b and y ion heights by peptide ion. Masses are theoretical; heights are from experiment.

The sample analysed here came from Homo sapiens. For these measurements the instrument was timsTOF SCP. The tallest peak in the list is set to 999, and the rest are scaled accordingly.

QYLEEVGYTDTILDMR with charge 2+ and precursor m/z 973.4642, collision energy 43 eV
```
292.1292/999 (b2)
534.2704/862 (y4)
663.2985/854 (b5)
982.4517/830 (b8)
647.3545/637 (y5)
762.3668/637 (b6)
1127.5402/548 (y9)
421.1864/491 (y3)
863.4291/435 (y7)
534.2559/411 (b4)
1412.6726/403 (y12)
1412.6580/387 (b12)
964.4768/379 (y8)
1184.5616/185 (y10)
```

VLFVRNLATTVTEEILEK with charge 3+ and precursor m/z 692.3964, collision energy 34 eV
```
276.1554/999 (y2)
861.4564/935 (y7)
960.5248/894 (y8)
365.2239/790 (b6(2+))
729.4406/790 (b6)
389.2395/693 (y3)
631.3661/644 (y5)
760.4087/644 (y6)
913.5618/637 (b8)
1014.6095/508 (b9)
431.2318/379 (y7(2+))
842.5247/354 (b7)
1162.6201/250 (y10)
502.3235/72 (y4)
```

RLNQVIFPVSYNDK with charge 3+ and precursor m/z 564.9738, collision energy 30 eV
```
626.2780/999 (y5)
724.4464/849 (b6)
512.2939/815 (b4)
256.6506/638 (b4(2+))
611.3624/591 (b5)
822.3992/478 (y7)
725.3464/417 (y6)
411.7032/389 (y7(2+))
306.1848/337 (b5(2+))
485.2375/328 (y8(2+))
376.1827/310 (y3)
539.2460/294 (y4)
262.1397/267 (y2)
384.2354/242 (b3)
871.5148/218 (b7)
969.4677/126 (y8)
```

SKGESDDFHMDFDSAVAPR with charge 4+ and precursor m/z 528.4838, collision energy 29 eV
```
442.2773/999 (y4)
343.2088/500 (y3)
754.3354/382 (y13(2+))
502.2094/379 (b9(2+))
625.2432/344 (b11(2+))
513.3143/338 (y5)
756.2908/332 (b13(2+))
402.1983/323 (b4)
799.8068/320 (b14(2+))
719.2842/314 (b7)
1108.5092/291 (y10)
272.1717/267 (y2)
600.3464/267 (y6)
489.2303/235 (b5)
567.7297/232 (b10(2+))
489.2380/220 (y9(2+))
698.7773/217 (b12(2+))
866.3527/185 (b8)
1003.4116/165 (b9)
604.2573/159 (b6)
862.4418/129 (y8)
715.3734/62 (y7)
```

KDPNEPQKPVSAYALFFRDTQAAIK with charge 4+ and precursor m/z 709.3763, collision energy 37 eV
```
681.3203/999 (b6)
900.9858/872 (y16(2+))
809.3788/754 (b7)
1102.5604/686 (b19(2+))
402.2711/652 (y4)
584.2675/449 (b5)
937.4738/372 (b8)
1034.5265/178 (b9)
```

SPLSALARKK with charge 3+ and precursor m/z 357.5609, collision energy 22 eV
```
502.3460/999 (y4)
686.4672/868 (y6)
443.7953/778 (y8(2+))
569.3293/679 (b6)
492.3217/655 (y9(2+))
308.2187/647 (y5(2+))
773.4992/270 (y7)
615.4301/74 (y5)
```